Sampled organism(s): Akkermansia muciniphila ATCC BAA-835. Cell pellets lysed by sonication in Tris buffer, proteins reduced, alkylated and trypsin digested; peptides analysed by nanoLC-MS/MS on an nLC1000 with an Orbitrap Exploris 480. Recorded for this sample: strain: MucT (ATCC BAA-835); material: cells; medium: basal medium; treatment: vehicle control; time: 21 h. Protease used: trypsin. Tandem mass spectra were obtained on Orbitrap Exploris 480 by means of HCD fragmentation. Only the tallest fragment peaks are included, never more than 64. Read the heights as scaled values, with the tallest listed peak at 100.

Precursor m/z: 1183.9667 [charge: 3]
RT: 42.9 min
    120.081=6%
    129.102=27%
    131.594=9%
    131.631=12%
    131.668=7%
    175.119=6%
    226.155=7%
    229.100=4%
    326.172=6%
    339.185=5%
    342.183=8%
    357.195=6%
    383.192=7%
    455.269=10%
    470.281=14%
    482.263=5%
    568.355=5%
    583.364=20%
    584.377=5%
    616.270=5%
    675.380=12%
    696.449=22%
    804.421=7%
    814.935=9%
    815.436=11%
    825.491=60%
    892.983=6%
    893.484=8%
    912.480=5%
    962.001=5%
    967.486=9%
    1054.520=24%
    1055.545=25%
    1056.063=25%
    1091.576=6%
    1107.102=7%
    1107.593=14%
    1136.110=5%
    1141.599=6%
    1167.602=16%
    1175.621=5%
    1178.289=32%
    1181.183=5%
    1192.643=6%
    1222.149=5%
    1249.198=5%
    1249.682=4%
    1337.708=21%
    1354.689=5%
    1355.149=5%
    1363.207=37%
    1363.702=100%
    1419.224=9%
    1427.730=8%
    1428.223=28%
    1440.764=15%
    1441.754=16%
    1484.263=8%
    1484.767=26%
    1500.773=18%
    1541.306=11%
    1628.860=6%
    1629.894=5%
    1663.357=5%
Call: KPMLLLEPGENFAPVEGVKYGLLSYEGTSALAR
Certainty: firm, 99%
Other possibilities: nothing close
Modifications: none
Chemical formula: C162H257N39O48S
Share of listed intensity explained: 69%
Backbone bonds with an ion: 17 of 32
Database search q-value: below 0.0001
Protein: Threonylcarbamoyl-AMP synthase (Amuc_0269, B2UMG3)
Location: 250-282
Observed mass: 3548.878 Da
Ion assignments: 120.081 [immonium F], 175.119 [y1], 226.155 [b2], 229.100 [internal-PM], 326.172 [internal-PVE], 339.185 [b3-18], 342.183 [internal-PML], 357.195 [b3], 383.192 [internal-PVEG], 455.269 [internal-PMLL], 470.281 [b4], 482.263 [internal-PVEGV], 568.355 [internal-PMLLL], 583.364 [b5], 616.270 [internal-PGENFA], 675.380 [y7], 696.449 [b6], 804.421 [y8], 814.935 [y15(2+)], 815.436 [y15(2+) iso1], 825.491 [b7], 892.983 [y17(2+)], 893.484 [y17(2+) iso1], 967.486 [y9], 1054.520 [y10], 1091.576 [b10-17], 1167.602 [y11], 1178.289 [precursor-17(3+)], 1337.708 [y13], 1354.689 [y26-17(2+)], 1363.207 [y26(2+)], 1363.702 [y26(2+) iso1], 1427.730 [y27(2+)], 1440.764 [b13], 1484.263 [y28(2+)], 1484.767 [y28(2+) iso1], 1500.773 [y14], 1628.860 [y15]